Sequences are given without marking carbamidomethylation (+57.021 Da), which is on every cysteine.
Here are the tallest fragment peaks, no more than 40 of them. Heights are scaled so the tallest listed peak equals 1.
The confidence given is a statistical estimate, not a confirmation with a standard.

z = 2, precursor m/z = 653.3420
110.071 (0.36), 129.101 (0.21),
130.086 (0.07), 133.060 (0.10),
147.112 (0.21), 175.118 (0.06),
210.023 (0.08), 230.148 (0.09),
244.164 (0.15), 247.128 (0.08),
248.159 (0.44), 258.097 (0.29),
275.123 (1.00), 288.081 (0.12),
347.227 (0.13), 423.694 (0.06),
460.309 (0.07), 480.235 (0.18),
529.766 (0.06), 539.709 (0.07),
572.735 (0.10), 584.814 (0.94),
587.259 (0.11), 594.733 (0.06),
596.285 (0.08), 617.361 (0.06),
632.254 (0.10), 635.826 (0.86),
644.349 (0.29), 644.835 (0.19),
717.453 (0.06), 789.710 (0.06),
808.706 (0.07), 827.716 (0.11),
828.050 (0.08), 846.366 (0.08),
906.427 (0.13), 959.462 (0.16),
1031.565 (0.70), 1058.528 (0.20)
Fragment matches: [(147.11, "y1+ +K"), (248.16, "y2+ +T"), (347.23, "y3+ +V"), (460.31, "y4+ +L"), (1031.57, "y10+"), (584.81, "y11++ +H"), (275.12, "b2+ +HH"), (423.69, "b8++"), (959.46, "b9+ +L"), (480.24, "b9++"), (1058.53, "b10+ +V"), (529.77, "b10++"), (129.10, "y1-H2O+"), (130.09, "y1-NH3+"), (230.15, "y2-H2O+"), (247.13, "a2+"), (644.84, "prec-NH3++"), (110.07, "imm. H")]
Assignment: HHGQEGSILVTK (99%)
PTMs: none | Calculated monoisotopic mass: 1304.6837 Da | Precursor error: -10.9 ppm | Intensity explained: 62% | Bond coverage: 6 of 11 | Observed mass: 1304.669 Da

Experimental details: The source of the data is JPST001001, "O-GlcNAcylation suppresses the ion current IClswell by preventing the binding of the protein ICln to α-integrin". The biological material was derived from Homo sapiens. The digestion used trypsin. Tandem mass spectra were obtained on Q Exactive.